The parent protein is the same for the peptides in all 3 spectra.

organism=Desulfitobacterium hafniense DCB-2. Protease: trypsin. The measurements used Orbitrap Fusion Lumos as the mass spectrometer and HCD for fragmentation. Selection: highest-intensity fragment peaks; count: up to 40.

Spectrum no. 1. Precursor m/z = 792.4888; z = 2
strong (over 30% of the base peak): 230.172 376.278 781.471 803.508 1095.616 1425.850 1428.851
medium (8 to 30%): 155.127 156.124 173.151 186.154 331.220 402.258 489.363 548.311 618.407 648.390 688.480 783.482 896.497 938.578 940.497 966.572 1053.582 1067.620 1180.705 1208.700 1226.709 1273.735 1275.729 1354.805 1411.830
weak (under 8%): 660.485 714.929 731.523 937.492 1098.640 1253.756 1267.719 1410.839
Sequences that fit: {"(tmt)-TK(tmt)DYEIK(tmt)": 0.99}
Fragment ions: 376.278 y1, 489.363 y2, 618.407 y3, 781.471 y4, 896.497 y5, 1253.756 y6, 331.220 b1, 688.480 b2, 803.508 b3, 966.572 b4, 1095.616 b5, 548.311 b5^2, 1208.700 b6, 660.485 a2, 938.578 a4, 1067.620 a5, 1180.705 a6, 783.482 p-18^2, 230.172 tag ion

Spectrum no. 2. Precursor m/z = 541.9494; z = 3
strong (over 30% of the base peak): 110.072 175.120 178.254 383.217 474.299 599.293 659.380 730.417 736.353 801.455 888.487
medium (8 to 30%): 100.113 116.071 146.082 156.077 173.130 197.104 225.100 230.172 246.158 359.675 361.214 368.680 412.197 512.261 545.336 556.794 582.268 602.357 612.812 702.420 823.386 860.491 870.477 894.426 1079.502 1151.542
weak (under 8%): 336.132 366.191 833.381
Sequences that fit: {"(tmt)-MIAGGAASHSEHAR": 0.99}
Fragment ions: 175.120 y1, 246.158 y2, 383.217 y3, 512.261 y4, 599.293 y5, 736.353 y6, 368.680 y6^2, 823.386 y7, 412.197 y7^2, 894.426 y8, 1079.502 y11, 361.214 b1, 474.299 b2, 545.336 b3, 602.357 b4, 659.380 b5, 730.417 b6, 801.455 b7, 888.487 b8, 556.794 b10^2, 366.191 y3-17, 582.268 y5-17, 359.675 y6-18^2, 870.477 b8-18, 702.420 a6, 860.491 a8, 197.104 internal-SH-28, 225.100 internal-SH, 110.072 immonium H, 230.172 tag ion

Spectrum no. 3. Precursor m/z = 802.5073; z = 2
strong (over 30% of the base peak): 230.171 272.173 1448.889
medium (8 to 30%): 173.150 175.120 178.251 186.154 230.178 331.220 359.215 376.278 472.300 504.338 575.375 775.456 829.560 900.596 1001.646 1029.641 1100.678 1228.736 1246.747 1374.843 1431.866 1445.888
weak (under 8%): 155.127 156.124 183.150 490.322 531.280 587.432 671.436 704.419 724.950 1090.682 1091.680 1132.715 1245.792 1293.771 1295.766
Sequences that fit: {"(tmt)-ELK(tmt)AEAQK(tmt)": 0.99}
Fragment ions: 376.278 y1, 504.338 y2, 575.375 y3, 704.419 y4, 775.456 y5, 1132.715 y6, 1245.792 y7, 359.215 b1, 472.300 b2, 829.560 b3, 900.596 b4, 1029.641 b5, 1100.678 b6, 1228.736 b7, 331.220 a1, 1001.646 a5, 671.436 internal-LK(tmt)AE, 230.171 tag ion

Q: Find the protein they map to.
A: Carbon monoxide dehydrogenase (Dhaf_2798, B8FXA3).

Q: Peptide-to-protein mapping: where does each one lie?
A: MIAGGAASHSEHAR (105-118), TKDYEIK (132-138), ELKAEAQK (296-303).

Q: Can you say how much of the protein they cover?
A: 29 of 672 residues; coverage 4%.